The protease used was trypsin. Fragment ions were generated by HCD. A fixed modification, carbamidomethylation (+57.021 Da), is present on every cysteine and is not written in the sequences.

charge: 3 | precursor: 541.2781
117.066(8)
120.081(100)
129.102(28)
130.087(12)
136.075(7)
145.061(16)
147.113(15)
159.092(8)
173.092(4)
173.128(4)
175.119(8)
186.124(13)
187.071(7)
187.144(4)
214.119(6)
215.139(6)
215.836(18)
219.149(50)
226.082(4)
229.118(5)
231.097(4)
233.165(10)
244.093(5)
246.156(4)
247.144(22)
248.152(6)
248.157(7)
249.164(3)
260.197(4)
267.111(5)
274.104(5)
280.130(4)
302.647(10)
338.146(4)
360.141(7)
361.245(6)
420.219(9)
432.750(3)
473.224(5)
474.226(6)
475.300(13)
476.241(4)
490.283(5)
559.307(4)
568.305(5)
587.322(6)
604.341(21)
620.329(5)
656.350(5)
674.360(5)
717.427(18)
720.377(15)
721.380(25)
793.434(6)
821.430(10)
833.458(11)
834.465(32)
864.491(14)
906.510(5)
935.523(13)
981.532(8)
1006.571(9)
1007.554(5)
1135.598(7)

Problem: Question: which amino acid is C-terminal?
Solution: That is lysine (K).

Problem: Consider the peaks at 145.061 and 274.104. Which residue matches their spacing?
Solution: With a residue mass of 129.043, glutamate (E) matches the gap of 129.043.

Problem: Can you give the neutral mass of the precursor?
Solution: Evaluating 3 × (m/z − 1.00728) gives 1620.812 Da.

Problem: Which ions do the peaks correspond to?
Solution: y1 +K = 147.113, y4 +TAR = 475.300, y5 +E = 604.341, y6 +L = 717.427, y7 +F = 864.491, y7++ = 432.750, y8 +A = 935.523, y9 +A = 1006.571, y10 +E = 1135.598, y10++ = 568.305, b2 +SG = 145.061, b3 +E = 274.104, y1-H2O = 129.102, y1-NH3 = 130.087, y5-NH3 = 587.322, y10-H2O++ = 559.307, a2 = 117.066, Imm-F = 120.081

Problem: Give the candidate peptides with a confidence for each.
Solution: SGENVEAAFLETARK 99%